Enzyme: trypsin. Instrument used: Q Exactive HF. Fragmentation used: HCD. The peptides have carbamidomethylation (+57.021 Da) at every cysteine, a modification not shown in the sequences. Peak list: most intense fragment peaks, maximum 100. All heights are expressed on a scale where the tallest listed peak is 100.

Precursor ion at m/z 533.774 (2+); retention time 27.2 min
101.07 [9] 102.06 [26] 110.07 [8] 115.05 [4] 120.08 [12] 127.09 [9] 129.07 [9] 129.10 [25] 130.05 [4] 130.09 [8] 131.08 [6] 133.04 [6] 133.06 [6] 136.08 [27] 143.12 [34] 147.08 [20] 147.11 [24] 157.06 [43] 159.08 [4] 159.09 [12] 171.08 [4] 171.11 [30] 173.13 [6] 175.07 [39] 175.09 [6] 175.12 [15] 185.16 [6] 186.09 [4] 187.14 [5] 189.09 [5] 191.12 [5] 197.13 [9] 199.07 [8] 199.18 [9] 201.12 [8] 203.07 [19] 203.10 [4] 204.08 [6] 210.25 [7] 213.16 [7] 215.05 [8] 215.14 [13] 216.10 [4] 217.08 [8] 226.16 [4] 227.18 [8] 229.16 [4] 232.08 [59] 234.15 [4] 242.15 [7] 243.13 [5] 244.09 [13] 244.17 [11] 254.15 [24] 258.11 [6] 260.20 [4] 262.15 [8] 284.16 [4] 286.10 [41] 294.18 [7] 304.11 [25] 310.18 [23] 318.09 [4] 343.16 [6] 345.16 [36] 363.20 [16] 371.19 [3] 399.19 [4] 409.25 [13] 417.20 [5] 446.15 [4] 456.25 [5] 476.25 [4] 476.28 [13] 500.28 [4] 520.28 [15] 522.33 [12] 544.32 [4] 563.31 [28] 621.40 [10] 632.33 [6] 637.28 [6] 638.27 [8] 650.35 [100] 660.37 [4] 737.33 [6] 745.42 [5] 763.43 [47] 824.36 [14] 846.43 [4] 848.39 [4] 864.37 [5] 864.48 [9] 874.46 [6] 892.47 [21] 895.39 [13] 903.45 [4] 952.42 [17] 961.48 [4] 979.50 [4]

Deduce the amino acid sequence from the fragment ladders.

The precursor is at m/z 533.774, its charge is 2+, and its neutral mass is 1065.533 Da.

Start at 19.018 (water plus a proton) and follow the y series from the C-terminus:
y1 175.12: +156.10 = R
y2 262.15: +87.03 = S
y3 363.20: +101.05 = T
y4 476.28: +113.08 = L/I
y5 563.31: +87.03 = S
y6 650.35: +87.04 = S
y7 763.43: +113.08 = L/I
y8 892.47: +129.04 = E
y9 979.50: +87.03 = S
Spacing between the final y ion and MH+: 87.04 = S

Start at 1.007 (a proton) and follow the b series from the N-terminus:
b2 175.07: +174.06 = perhaps S + S
b3 304.11: +129.04 = E
b4 417.20: +113.09 = L/I

The matching peptide is SSELSSLTSR; 1065.530 Da is its calculated mass. Telling L from I takes more than these masses.

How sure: high
Annotated peaks: 175.12: y1, 262.15: y2, 363.20: y3, 476.28: y4, 563.31: y5, 650.35: y6, 763.43: y7, 892.47: y8, 979.50: y9, 175.07: b2, 304.11: b3, 417.20: b4, 632.33: y6-H2O, 745.42: y7-H2O, 874.46: y8-H2O, 157.06: b2-H2O, 286.10: b3-H2O, 399.19: b4-H2O, 147.08: a2, 102.06: imm E
Apparently also in the isolation window: GLASGCPEFK [z=2] - 147.11: y1, 171.11: b2, 242.15: b3, 294.18: y2, 520.28: y4, 737.33: y6, 824.36: y7, 895.39: y8